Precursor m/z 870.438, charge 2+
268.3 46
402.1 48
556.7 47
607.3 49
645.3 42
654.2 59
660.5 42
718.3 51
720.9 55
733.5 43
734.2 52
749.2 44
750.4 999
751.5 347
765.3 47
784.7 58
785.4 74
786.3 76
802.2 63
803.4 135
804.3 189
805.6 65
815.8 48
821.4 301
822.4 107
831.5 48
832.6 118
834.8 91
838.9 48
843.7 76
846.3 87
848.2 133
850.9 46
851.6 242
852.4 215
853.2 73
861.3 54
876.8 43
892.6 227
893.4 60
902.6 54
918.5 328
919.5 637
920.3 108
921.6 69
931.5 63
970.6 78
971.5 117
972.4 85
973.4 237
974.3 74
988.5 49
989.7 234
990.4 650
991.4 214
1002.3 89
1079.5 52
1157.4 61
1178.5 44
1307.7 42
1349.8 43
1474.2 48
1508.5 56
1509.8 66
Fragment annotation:
402.1 y4
750.4 y8
821.4 y9 +A
892.6 y10 +A
720.9 y15²⁺
848.2 b8
919.5 b9 +A
990.4 b10 +A
1508.5 b16
733.5 y8-NH3
803.4 y9-H2O
831.5 b8-NH3
973.4 b10-NH3
749.2 a7
751.5 y8 13C
822.4 y9 13C
893.4 y10 13C
920.3 b9 13C
974.3 b10-NH3 13C
991.4 b10 13C
Candidate: DIAFENSAAAPPPGAVGR
Estimated confidence: very likely
Molecular formula: C76H118N22O25
Theoretical neutral mass: 1738.8638 Da
Explained intensity: 56%
Measured neutral mass: 1738.861 Da

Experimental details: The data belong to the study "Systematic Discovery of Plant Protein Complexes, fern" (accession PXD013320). Sample organism: Ceratopteris richardii. The sample: run type: fraction series; material: frond extract; extract: native extract, size exclusion chromatography. Digestion of the proteins employed trypsin. These spectra were measured on Orbitrap Fusion. Expect fragment mass errors of up to 0.5 m/z.